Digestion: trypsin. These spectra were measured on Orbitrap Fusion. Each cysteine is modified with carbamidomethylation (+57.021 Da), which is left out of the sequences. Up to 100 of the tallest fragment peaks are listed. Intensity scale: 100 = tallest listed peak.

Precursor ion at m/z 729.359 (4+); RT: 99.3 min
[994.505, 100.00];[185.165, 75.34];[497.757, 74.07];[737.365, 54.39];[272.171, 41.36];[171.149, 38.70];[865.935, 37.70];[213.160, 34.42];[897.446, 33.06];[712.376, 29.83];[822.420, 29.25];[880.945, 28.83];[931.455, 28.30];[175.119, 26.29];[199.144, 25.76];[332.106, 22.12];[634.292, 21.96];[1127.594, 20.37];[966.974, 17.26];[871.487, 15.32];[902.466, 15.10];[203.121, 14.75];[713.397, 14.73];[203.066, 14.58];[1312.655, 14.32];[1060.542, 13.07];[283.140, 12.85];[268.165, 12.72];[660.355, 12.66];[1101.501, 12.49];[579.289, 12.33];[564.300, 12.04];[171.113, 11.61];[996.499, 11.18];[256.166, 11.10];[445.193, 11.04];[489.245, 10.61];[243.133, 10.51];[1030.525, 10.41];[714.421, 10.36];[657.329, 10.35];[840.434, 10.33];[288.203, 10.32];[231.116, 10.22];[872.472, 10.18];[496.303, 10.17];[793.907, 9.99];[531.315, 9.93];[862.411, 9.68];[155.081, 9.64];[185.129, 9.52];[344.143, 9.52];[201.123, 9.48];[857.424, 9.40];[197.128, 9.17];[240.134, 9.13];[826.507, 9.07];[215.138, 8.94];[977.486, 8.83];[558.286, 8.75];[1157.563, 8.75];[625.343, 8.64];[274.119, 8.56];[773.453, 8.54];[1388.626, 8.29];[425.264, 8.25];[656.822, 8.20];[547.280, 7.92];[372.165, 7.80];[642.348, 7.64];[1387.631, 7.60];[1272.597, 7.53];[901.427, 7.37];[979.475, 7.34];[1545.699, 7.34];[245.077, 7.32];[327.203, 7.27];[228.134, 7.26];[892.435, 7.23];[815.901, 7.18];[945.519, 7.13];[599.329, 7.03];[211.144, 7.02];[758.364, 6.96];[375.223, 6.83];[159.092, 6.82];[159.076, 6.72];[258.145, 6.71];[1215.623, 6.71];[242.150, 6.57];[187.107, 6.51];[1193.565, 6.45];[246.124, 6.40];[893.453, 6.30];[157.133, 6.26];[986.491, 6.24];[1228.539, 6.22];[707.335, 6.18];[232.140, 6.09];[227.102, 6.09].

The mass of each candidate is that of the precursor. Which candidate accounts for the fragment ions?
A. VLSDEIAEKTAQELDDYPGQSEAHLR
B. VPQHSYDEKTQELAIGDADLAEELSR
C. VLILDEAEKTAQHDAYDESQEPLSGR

The answer is VLSDEIAEKTAQELDDYPGQSEAHLR, option A.

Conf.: 99%
Ions assigned: 175.119 (y1+), 185.165 (a2+), 213.160 (b2+), 283.140 (internal PGQ), 288.203 (y2+), 332.106 (internal SDE), 344.143 (internal LDD), 425.264 (y3+), 445.193 (internal LSDE), 489.245 (y9-NH3++), 496.303 (y4+), 497.757 (y9++), 579.289 (y10++), 625.343 (y5+), 712.376 (y6+), 822.420 (y7-H2O+), 840.434 (y7+), 857.424 (b8+), 897.446 (y8+), 901.427 (y24+++), 977.486 (y9-NH3+), 994.505 (y9+), 1157.563 (y10+), 1272.597 (y11+), 1387.631 (y12+), 1388.626 (y12+ isotope)
Probably co-isolated: VVLDPGHGGIDPGAEIEGVVEK [z=3] - 199.144 (b2+), 375.223 (y3+), 531.315 (y5+), 660.355 (y6+), 945.519 (b10+), 1060.542 (b11+), 1127.594 (y11+)